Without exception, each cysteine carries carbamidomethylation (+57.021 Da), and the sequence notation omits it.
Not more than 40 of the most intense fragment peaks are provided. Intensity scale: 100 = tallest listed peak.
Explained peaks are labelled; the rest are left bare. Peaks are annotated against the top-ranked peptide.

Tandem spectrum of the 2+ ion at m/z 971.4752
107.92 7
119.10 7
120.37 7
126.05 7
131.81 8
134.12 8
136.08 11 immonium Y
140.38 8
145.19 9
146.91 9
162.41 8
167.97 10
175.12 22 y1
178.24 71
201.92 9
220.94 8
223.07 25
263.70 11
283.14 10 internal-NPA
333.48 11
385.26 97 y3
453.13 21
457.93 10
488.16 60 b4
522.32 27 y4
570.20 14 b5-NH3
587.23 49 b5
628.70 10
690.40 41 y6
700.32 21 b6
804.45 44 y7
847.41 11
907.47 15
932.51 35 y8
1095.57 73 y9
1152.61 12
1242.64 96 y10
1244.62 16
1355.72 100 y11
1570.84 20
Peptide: [Acetyl]-QSDDVLFYQNPAHPLR
Confidence in the match: very likely
Lower-ranked matches: -
Modified residues: acetylation on the N-terminus; Calculated monoisotopic mass: 1940.9381 Da; Error: -1.1 ppm; Share of listed intensity explained: 67%; Cleavages seen: 10 of 15; Measured neutral mass: 1940.936 Da; Stretches of unproven order: Q1-D4, P11-A12, P14-L15

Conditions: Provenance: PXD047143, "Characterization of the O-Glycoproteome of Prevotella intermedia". The specimen is from Prevotella intermedia ATCC 25611 = DSM 20706. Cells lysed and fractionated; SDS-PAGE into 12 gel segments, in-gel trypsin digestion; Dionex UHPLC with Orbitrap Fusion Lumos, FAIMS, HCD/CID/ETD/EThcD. The sample: strain: ATCC 25611. The protease used was trypsin. The mass spectrometer was Orbitrap Fusion Lumos.